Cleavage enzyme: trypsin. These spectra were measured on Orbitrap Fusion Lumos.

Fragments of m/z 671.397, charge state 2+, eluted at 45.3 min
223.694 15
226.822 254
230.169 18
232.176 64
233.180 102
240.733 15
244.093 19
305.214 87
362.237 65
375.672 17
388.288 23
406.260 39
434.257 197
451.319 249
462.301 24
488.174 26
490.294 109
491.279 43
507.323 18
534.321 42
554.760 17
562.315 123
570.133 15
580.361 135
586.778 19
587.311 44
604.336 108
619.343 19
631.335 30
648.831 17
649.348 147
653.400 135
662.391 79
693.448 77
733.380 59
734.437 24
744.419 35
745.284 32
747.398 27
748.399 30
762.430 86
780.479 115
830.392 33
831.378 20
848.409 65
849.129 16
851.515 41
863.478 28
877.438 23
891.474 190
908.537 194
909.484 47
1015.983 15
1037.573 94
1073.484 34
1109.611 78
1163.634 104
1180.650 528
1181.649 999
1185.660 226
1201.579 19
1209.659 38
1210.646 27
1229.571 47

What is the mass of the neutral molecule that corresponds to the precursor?
1340.779 Da, where the mass equals 2 times (m/z − 1.00728).

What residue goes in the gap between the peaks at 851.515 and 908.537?
Here the gap is 57.022, a match for glycine (G) with its residue mass of 57.021.

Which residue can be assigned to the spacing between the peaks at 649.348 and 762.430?
The gap comes to 113.082. The residue that fits is leucine or isoleucine (L/I), residue mass 113.084.

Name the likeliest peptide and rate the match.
{"[TMTpro]-EGASLEK[TMTpro]": "99%"}

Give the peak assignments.
451.319: y1 +K[TMTpro] | 580.361: y2 +E | 693.448: y3 +L | 780.479: y4 +S | 851.515: y5 +A | 908.537: y6 +G | 434.257: b1 +[TMTpro]-E | 491.279: b2 +G | 562.315: b3 +A | 649.348: b4 +S | 762.430: b5 +L | 891.474: b6 +E | 631.335: b4-H2O | 744.419: b5-H2O | 406.260: a1 | 534.321: a3 | 734.437: a5 | 863.478: a6 | 662.391: parent-H2O++ | 305.214: intact tag

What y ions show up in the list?
y1, y2, y3, y4, y5 and y6.

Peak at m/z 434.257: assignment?
That peak, m/z 434.257, is b1: the first residue (E), charge 1+.

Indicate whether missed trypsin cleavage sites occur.
Missed sites: 0.